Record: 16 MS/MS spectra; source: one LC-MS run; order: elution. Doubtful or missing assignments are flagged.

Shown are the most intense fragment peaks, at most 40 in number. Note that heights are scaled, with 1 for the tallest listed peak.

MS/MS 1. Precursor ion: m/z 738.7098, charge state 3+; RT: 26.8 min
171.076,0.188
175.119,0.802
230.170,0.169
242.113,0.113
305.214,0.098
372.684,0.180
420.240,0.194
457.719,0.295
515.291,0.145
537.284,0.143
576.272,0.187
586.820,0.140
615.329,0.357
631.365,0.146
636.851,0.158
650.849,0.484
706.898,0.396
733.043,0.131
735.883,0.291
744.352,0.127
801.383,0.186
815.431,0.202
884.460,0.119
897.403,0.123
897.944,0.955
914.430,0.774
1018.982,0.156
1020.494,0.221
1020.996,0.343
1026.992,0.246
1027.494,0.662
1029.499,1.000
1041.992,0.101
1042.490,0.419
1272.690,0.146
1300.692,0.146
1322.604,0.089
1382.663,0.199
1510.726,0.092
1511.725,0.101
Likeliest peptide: [TMTpro]-DGARGAP[Oxidation]GAVGAP[Oxidation]GPAGATGDR
Confidence: likely
Could also be: nothing close
Fragment ions:
  175.119 y1
  576.272 y6
  372.684 y8++
  801.383 y9
  914.430 y10
  457.719 y10++
  1042.490 y12
  1382.663 y16
  1510.726 y18
  897.944 y21++
  420.240 b1
  537.284 b9++
  586.820 b10++
  615.329 b11++
  1300.692 b12
  650.849 b12++
  735.883 b14++
  897.403 y10-NH3
  815.431 b6-NH3
  1272.690 a12
  171.076 internal P[Oxidation]G
  242.113 internal GAP[Oxidation]
  305.214 intact tag
  1511.725 y18 iso1

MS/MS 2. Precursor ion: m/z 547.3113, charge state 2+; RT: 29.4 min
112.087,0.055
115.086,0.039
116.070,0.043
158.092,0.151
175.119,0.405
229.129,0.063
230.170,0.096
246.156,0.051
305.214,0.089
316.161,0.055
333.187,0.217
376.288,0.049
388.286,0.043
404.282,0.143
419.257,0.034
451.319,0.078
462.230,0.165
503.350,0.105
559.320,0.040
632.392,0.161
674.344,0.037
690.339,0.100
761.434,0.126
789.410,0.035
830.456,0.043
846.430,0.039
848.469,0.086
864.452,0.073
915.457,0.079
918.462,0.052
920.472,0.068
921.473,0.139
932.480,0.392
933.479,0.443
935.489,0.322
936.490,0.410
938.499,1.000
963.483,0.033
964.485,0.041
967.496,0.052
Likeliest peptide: [TMTpro]-VVEESAR
Confidence: confident
Could also be: nothing close
Fragment ions:
  175.119 y1
  246.156 y2
  333.187 y3
  462.230 y4
  690.339 y6
  404.282 b1
  503.350 b2
  632.392 b3
  761.434 b4
  848.469 b5
  158.092 y1-NH3
  229.129 y2-NH3
  316.161 y3-NH3
  830.456 b5-H2O
  376.288 a1
  112.087 imm(R-NH3)
  305.214 intact tag

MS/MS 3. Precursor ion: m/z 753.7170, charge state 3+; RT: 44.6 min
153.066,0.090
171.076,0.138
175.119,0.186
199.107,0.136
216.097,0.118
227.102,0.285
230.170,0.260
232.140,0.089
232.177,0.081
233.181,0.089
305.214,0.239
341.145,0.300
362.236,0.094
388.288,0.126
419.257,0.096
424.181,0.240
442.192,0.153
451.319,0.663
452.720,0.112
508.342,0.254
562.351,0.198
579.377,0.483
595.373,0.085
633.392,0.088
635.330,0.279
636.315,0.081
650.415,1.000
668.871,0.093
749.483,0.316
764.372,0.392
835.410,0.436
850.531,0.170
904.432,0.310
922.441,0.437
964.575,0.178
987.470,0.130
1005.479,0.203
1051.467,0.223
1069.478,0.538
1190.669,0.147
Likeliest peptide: [TMTpro]-NTDQ[Deamidated]ASM[Oxidation]PENTVAQK[TMTpro]
Confidence: probable
Could also be: nothing close
Fragment ions:
  451.319 y1
  579.377 y2
  650.415 y3
  749.483 y4
  850.531 y5
  964.575 y6
  1190.669 y8
  419.257 b1
  635.330 b3
  764.372 b4
  835.410 b5
  922.441 b6
  1069.478 b7
  562.351 y2-NH3
  633.392 y3-NH3
  904.432 b6-H2O
  1005.479 b7-CH4SO
  1051.467 b7-H2O
  199.107 internal PE-CO
  216.097 internal NT
  227.102 internal PE
  341.145 internal PEN
  442.192 internal PENT
  305.214 intact tag

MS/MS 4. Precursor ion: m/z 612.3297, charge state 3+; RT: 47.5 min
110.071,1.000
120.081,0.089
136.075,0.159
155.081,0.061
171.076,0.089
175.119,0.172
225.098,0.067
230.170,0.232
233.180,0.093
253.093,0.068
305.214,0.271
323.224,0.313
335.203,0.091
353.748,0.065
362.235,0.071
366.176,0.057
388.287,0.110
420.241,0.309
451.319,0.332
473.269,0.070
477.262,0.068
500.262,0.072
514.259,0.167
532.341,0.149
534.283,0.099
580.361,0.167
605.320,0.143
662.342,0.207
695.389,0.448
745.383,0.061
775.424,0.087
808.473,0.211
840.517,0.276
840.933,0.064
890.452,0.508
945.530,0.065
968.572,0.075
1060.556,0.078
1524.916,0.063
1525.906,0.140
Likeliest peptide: [TMTpro]-N[Deamidated]NQIDHIDEK[TMTpro]
Confidence: confident
Could also be: nothing close
Fragment ions:
  451.319 y1
  580.361 y2
  695.389 y3
  808.473 y4
  945.530 y5
  473.269 y5++
  1060.556 y6
  420.241 b1
  534.283 b2
  662.342 b3
  775.424 b4
  890.452 b5
  514.259 b6++
  225.098 internal DH-CO
  253.093 internal DH
  366.176 internal IDH
  110.071 imm(H)
  305.214 intact tag

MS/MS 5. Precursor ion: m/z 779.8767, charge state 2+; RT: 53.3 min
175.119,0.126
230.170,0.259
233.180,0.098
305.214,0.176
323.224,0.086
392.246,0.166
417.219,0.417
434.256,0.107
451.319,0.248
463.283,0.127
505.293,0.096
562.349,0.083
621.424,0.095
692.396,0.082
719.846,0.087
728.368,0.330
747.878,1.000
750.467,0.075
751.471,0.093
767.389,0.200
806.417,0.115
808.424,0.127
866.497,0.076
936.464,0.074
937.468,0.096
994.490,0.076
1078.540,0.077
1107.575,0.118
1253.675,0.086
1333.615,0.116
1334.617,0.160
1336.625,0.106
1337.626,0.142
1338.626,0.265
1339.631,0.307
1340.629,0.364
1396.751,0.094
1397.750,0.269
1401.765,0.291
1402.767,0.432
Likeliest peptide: [TMTpro]-EAFN[Deamidated]M[Oxidation]IDQNR
Confidence: likely
Could also be: nothing close
Fragment ions:
  175.119 y1
  417.219 y3
  434.256 b1
  505.293 b2
  767.389 b4
  728.368 y6-CH4SO
  1078.540 b7-CH4SO
  747.878 p-CH4SO++
  305.214 intact tag

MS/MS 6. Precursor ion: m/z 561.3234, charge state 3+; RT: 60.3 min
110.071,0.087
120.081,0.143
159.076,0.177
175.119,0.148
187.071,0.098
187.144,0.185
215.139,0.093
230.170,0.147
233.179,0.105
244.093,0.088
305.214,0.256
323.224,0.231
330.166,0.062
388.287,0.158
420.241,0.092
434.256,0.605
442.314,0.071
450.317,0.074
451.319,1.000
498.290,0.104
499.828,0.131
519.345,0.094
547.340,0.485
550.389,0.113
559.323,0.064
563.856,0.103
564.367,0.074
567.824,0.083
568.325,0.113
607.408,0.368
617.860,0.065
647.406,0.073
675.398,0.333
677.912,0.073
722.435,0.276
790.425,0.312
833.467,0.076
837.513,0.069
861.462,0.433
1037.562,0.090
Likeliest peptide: [TMTpro]-EIQN[Deamidated]AVN[Deamidated]GVK[TMTpro]
Confidence: confident
Could also be: nothing close
Fragment ions:
  451.319 y1
  550.389 y2
  607.408 y3
  722.435 y4
  434.256 b1
  547.340 b2
  675.398 b3
  790.425 b4
  861.462 b5
  519.345 a2
  647.406 a3
  833.467 a5
  159.076 internal N[Deamidated]A-CO
  187.071 internal N[Deamidated]A
  244.093 internal QN[Deamidated]
  305.214 intact tag

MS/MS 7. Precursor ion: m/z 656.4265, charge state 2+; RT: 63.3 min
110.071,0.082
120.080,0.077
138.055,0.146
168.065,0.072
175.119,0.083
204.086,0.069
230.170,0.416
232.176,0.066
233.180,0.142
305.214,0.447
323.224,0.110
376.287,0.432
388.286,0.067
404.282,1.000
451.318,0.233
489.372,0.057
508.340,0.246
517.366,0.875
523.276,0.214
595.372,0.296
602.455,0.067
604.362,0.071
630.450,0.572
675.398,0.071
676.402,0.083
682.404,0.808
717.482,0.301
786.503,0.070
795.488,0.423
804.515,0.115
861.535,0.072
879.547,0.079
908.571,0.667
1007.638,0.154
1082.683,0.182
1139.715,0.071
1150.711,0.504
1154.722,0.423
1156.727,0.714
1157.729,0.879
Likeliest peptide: [TMTpro]-VLISSGK[TMTpro]
Confidence: confident
Could also be: nothing close
Fragment ions:
  451.318 y1
  508.340 y2
  595.372 y3
  682.404 y4
  795.488 y5
  908.571 y6
  404.282 b1
  517.366 b2
  630.450 b3
  717.482 b4
  804.515 b5
  861.535 b6
  786.503 b5-H2O
  376.287 a1
  489.372 a2
  602.455 a3
  305.214 intact tag

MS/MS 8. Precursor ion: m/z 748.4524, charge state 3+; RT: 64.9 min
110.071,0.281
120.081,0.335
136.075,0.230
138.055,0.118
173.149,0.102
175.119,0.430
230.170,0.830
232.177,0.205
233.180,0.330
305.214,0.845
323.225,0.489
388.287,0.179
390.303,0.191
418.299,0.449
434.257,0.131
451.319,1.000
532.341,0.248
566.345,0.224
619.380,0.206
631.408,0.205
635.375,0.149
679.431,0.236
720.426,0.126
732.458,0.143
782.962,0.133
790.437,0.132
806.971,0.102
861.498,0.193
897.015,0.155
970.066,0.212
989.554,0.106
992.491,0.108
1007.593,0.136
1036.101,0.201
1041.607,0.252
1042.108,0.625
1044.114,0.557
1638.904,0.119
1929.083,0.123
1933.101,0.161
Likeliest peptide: [TMTpro]-LNVTEQE[Methyl]K[TMTpro]IDK[TMTpro]
Confidence: probable
Could also be: nothing close
Fragment ions:
  451.319 y1
  566.345 y2
  679.431 y3
  806.971 y8++
  418.299 b1
  532.341 b2
  631.408 b3
  732.458 b4
  861.498 b5
  989.554 b6
  782.962 b8++
  897.015 b10++
  619.380 y5-NH3++
  390.303 a1
  305.214 intact tag

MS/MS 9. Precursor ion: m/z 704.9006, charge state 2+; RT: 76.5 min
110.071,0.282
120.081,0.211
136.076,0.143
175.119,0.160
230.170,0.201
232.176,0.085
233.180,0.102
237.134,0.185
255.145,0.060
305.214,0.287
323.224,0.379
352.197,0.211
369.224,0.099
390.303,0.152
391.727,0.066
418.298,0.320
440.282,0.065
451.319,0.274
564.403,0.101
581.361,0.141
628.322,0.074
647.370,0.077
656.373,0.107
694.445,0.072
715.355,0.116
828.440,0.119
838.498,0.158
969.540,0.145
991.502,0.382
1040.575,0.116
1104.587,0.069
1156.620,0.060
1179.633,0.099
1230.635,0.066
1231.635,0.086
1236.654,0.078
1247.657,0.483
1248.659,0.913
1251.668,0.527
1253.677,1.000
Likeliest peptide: [TMTpro]-IYISGMAPRP
Confidence: confident
Could also be: nothing close
Fragment ions:
  369.224 y3
  628.322 y6
  715.355 y7
  828.440 y8
  991.502 y9
  418.298 b1
  581.361 b2
  694.445 b3
  838.498 b5
  969.540 b6
  1040.575 b7
  647.370 b9++
  255.145 y2-NH3
  352.197 y3-NH3
  390.303 a1
  136.076 imm(Y)
  305.214 intact tag

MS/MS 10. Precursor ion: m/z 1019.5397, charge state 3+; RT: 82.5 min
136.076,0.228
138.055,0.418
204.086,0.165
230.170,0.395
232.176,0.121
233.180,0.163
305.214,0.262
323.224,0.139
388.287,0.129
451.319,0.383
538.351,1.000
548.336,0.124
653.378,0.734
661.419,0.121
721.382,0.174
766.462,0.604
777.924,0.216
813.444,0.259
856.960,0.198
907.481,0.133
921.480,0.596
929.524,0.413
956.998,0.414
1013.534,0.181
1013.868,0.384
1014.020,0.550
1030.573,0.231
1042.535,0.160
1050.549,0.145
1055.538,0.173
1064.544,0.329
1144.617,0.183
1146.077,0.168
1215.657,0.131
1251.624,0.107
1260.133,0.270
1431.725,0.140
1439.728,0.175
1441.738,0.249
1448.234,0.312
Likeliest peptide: [TMTpro]-GSVLSREYSGTIASEANTYLN[Deamidated]SK[TMTpro]
Confidence: confident
Could also be: nothing close
Fragment ions:
  451.319 y1
  538.351 y2
  653.378 y3
  766.462 y4
  929.524 y5
  1030.573 y6
  1144.617 y7
  1215.657 y8
  1431.725 y10
  548.336 b3
  661.419 b4
  721.382 b11++
  777.924 b12++
  813.444 b13++
  856.960 b14++
  921.480 b15++
  956.998 b16++
  1014.020 b17++
  1064.544 b18++
  1146.077 b19++
  1260.133 b21++
  1055.538 b18-H2O++
  1251.624 b21-NH3++
  1013.534 p-H2O+++
  1013.868 p-NH3+++
  136.076 imm(Y)
  305.214 intact tag

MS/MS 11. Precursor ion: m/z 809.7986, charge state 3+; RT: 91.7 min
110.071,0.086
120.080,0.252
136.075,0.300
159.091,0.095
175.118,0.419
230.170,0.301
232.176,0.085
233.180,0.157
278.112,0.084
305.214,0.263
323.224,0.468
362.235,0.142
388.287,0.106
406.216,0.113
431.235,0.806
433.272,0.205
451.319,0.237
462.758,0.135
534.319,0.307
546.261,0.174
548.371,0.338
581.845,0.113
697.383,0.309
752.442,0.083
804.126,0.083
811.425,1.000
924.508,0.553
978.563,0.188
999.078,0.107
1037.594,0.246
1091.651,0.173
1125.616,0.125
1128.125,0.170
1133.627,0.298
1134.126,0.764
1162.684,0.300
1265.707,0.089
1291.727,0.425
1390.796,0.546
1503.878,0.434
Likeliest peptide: no peptide assigned

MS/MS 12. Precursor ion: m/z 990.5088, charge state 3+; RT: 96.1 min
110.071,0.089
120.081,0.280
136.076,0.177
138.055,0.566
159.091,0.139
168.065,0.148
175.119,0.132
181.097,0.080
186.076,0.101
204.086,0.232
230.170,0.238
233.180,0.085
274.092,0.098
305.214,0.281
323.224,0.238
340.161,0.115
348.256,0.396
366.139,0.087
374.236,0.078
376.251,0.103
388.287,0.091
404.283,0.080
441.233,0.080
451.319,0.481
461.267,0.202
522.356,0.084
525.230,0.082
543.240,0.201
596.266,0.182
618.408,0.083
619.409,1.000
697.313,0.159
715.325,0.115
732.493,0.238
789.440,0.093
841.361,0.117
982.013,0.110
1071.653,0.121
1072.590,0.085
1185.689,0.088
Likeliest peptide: [TMTpro]-C[Trioxidation]SATGSPTPTLEWTGGPGGQLPAK[TMTpro]
Confidence: possible
Could also be: nothing close
Fragment ions:
  451.319 y1
  522.356 y2
  619.409 y3
  732.493 y4
  1071.653 y8
  1185.689 y10
  543.240 b2
  715.325 b4
  525.230 b2-H2O
  596.266 b3-H2O
  697.313 b4-H2O
  841.361 b6-H2O
  340.161 internal PGGQ
  441.233 internal PTLE
  159.091 imm(W)
  305.214 intact tag

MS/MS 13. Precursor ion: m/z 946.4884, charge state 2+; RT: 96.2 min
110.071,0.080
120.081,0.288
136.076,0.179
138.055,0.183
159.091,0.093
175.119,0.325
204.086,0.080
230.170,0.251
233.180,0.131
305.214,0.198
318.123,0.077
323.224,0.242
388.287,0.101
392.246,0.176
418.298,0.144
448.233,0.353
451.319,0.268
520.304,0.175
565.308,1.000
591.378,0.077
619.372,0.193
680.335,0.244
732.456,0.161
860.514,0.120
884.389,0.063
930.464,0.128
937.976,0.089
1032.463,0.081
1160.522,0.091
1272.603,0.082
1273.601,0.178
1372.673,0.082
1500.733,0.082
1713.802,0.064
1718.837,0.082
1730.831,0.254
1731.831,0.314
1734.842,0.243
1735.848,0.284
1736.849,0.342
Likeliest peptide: [TMTpro]-SQVLQFFSSDIC[Carbamidomethyl]R isolated at M+1
Confidence: confident
Could also be: nothing close
Fragment ions:
  175.119 y1
  448.233 y3
  884.389 y7
  1272.603 y10
  392.246 b1
  520.304 b2
  619.372 b3
  732.456 b4
  860.514 b5
  318.123 y2-NH3
  591.378 a3
  120.081 imm(F)
  305.214 intact tag
  1273.601 y10 iso1

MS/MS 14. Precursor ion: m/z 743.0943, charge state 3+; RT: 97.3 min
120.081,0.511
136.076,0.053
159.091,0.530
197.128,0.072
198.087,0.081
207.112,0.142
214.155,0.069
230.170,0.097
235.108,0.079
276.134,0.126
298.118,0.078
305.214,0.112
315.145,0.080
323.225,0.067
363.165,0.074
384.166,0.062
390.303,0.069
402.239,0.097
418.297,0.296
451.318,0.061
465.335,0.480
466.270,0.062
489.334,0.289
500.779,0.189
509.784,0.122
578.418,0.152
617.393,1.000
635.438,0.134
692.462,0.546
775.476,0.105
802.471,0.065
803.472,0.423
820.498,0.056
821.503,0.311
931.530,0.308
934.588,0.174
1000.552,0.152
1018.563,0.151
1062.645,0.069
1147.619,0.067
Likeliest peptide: not identified

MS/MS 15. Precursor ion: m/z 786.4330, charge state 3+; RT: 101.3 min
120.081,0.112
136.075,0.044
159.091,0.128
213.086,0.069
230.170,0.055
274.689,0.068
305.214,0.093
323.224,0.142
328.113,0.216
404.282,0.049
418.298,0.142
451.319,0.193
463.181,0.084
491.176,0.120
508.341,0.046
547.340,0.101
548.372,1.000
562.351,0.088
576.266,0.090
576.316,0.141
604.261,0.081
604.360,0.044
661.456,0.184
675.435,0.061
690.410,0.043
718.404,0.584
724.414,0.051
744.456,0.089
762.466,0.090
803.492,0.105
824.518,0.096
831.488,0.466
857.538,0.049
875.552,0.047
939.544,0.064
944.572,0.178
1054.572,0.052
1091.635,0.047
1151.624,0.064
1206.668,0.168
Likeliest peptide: [TMTpro]-IEGNLIFDPN[Deamidated]N[Deamidated]YLPK[TMTpro]
Confidence: confident
Could also be: nothing close
Fragment ions:
  451.319 y1
  548.372 y2
  274.689 y2++
  661.456 y3
  824.518 y4
  939.544 y5
  1054.572 y6
  1151.624 y7
  576.316 y7++
  418.298 b1
  547.340 b2
  604.360 b3
  718.404 b4
  831.488 b5
  944.572 b6
  1091.635 b7
  1206.668 b8
  690.410 a4
  803.492 a5
  213.086 internal DP
  328.113 internal DPN[Deamidated]
  491.176 internal PN[Deamidated]N[Deamidated]Y
  604.261 internal PN[Deamidated]N[Deamidated]YL
  120.081 imm(F)
  136.075 imm(Y)
  305.214 intact tag

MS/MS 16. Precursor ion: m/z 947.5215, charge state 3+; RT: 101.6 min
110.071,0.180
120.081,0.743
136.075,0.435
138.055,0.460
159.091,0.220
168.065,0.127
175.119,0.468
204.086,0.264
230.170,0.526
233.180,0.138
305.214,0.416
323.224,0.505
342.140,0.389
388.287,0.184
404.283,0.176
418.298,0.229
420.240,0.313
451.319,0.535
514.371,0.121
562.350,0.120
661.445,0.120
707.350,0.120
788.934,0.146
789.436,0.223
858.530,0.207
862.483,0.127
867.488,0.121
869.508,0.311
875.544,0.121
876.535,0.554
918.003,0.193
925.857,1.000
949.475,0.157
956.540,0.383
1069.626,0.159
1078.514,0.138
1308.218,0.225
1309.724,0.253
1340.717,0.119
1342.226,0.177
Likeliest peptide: [TMTpro]-DGETLEELM[Oxidation]K[TMTpro]LSPEELLLR isolated at M+1
Confidence: confident
Could also be: nothing close
Fragment ions:
  175.119 y1
  514.371 y4
  869.508 y7
  956.540 y8
  1069.626 y9
  420.240 b1
  707.350 b4
  949.475 b6
  1078.514 b7
  925.857 p-CH4SO+++
  305.214 intact tag

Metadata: The sample is from Homo sapiens. Digested with trypsin. Instrument: Orbitrap Exploris 480, HCD.